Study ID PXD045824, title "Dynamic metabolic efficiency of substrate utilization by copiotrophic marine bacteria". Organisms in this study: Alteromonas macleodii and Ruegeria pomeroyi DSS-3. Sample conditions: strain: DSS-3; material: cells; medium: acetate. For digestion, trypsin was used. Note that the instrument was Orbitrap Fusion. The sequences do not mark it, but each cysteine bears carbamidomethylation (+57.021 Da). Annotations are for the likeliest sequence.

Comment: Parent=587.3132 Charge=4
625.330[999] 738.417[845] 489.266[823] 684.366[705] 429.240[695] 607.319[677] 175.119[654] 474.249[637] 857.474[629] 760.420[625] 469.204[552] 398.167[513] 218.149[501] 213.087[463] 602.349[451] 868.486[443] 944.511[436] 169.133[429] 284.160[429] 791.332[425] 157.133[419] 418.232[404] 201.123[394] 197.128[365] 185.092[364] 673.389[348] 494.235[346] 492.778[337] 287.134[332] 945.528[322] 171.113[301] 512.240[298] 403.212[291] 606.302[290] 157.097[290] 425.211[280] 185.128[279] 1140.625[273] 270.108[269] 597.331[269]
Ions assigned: y2+ +AK at 218.149, y4+ +AE at 418.232, y5+ +A at 489.266, y6+ +I at 602.349, y7+ +A at 673.389, y8+ +S at 760.420, y9+ +P at 857.474, y9++ at 429.240, y10+ +S at 944.511, y12+ +PV at 1140.625, b2+ +IS at 201.123, b4+ +HS at 425.211, b5+ +S at 512.240, b6+ +L at 625.330, b7+ +L at 738.417, y13-H2O++ at 597.331, b5-H2O+ at 494.235, b6-H2O+ at 607.319, internal SP-CO at 157.097, internal AI-CO at 157.133, internal PV-CO at 169.133, internal SP at 185.092, internal AI at 185.128, internal PV at 197.128, internal PD at 213.087, internal PDG at 270.108, internal PVS at 284.160, internal PDGQ at 398.167, internal PDGQA at 469.204
First choice: ISHSSLLPDGQAPVSPSAIAAEAK
Probability: 0.99
PTMs: none
Elemental formula: C102H168N28O35
Precursor error: +0.4 ppm
Share of listed intensity explained: 74%